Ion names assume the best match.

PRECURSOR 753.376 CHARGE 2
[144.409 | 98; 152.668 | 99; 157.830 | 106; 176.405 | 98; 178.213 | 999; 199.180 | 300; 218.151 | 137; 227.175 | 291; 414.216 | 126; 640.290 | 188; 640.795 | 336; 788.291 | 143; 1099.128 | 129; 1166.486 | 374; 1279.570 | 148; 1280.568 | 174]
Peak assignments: y(2) 218.15; y(9) 1166.49; y(10) 1279.57; y(10)^2+ 640.29; b(2) 227.18; a(2) 199.18; y(10) iso1 1280.57
Likeliest peptide: LLLGNK[GG]C[Carbamidomethyl]DMEAK
Probability correct: 85%
Other contenders: -
Mods: a diglycine remnant of ubiquitin on K6 and carbamidomethylation on C7
Calculated mass: 1504.7378 Da
Matched intensity: 43%
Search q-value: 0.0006
Source protein: Ras-related protein Rab-13 (RAB13, P51153)
Neutral mass: 1504.737 Da
Order taken from the database: G4-E10, A11-K12

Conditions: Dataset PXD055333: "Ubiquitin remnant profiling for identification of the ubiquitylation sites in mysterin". Source organism: Homo sapiens. Conditions of this sample: strain: HEK293T; material: cells; extract: K-ε-GG ubiquitin remnant peptide enrichment. Digested with trypsin. The spectra come from Orbitrap Fusion Lumos, and fragmentation was by HCD.